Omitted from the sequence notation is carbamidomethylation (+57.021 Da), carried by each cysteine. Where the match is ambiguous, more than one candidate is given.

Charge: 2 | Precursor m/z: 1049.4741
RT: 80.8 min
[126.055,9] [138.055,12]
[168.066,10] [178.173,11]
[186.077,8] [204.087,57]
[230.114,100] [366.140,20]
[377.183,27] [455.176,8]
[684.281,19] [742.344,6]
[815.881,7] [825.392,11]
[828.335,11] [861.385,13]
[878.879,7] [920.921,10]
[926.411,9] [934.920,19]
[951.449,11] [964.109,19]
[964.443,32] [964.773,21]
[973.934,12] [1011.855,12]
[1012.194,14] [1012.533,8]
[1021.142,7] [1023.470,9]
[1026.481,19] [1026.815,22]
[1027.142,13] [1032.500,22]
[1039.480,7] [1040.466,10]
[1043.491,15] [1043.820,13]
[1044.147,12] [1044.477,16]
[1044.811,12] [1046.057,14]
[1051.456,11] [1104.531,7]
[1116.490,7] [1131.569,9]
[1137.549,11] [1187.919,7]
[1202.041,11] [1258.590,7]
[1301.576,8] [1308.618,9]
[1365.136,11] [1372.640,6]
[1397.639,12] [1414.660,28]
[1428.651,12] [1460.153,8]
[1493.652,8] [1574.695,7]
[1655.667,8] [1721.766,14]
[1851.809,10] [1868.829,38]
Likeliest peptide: QTFTGHESDINAICFFPN [80%]
Precursor neutral mass: 2096.934 Da
Labelled peaks: 230.11 b2; 377.18 b3; 455.18 internal-CFF; 684.28 y5; 861.39 b15(2+); 926.41 b16-NH3(2+); 934.92 b16(2+); 1040.47 p-H2O(2+); 1116.49 b10; 1301.58 b12; 1397.64 b13-NH3; 1414.66 b13; 1574.70 b14; 1721.77 b15; 1851.81 b16-NH3; 1868.83 b16

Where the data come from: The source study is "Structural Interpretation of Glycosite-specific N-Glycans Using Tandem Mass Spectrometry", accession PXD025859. Conditions of this sample: organism: Mus musculus; material: brain; treatment: untreated; extract: MAX glycopeptide enrichment. Peptides were produced with trypsin as the protease. Spectra from Orbitrap Fusion Lumos, fragmentation method HCD.